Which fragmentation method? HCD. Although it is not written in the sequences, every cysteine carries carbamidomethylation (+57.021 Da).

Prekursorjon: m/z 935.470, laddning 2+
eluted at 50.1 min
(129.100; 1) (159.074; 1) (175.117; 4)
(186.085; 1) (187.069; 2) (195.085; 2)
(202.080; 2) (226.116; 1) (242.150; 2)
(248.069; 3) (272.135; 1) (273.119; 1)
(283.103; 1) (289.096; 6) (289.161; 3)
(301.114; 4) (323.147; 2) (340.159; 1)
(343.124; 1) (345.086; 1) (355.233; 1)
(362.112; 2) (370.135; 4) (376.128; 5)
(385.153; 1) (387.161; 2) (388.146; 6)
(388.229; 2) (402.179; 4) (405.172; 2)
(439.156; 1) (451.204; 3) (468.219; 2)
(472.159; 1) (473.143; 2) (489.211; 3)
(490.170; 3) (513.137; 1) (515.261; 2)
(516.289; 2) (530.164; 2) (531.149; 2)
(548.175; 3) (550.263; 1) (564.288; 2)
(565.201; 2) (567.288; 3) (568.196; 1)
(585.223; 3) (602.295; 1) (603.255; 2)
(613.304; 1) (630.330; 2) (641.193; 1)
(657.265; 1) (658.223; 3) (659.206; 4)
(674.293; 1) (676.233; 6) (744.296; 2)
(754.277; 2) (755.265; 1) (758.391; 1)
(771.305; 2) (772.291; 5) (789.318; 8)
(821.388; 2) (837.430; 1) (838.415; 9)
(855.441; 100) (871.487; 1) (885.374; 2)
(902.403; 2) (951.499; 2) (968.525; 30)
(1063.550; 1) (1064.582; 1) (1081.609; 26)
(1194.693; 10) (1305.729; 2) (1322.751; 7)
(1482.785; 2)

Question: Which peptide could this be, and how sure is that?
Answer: DANSCQIIIPQNQVNR [99%]

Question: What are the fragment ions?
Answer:
855.441: y7
968.525: y8
1081.609: y9
1194.693: y10
838.415: y7-NH3
789.318: b7
1322.751: y11
388.146: b4
289.096: int CQ
676.233: b6
772.291: b7-NH3
376.128: int SCQ
301.114: b3
370.135: b4-H2O
659.206: b6-NH3
402.179: int CQI
175.117: y1
489.211: int SCQI
548.175: b5
248.069: int SC
289.161: y2
567.288: int PQNQV
490.170: int NSCQ
658.223: b6-H2O
771.305: b7-H2O
388.229: y3
630.330: y5
885.374: b8-NH3
468.219: int PQNQ
951.499: y8-NH3
187.069: b2
530.164: b5-H2O
902.403: b8
1305.729: y11-NH3
1482.785: y12
242.150: int QI
202.080: int NS
516.289: y4
362.112: int NSC
515.261: int CQII
531.149: b5-NH3
159.074: a2
273.119: a3
355.233: int QII
613.304: y5-NH3
758.391: y6
283.103: b3-H2O
272.135: y2-NH3
1064.582: y9-NH3
186.085: int AN
226.116: int PQ
340.159: int PQN

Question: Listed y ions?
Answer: y1, y2, y3, y4, y5, y6, y7, y8, y9, y10, y11 and y12.

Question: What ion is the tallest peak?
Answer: Peak at m/z 855.441, assigned y7: the last 7 residues (PQNQVNR), charge 1+.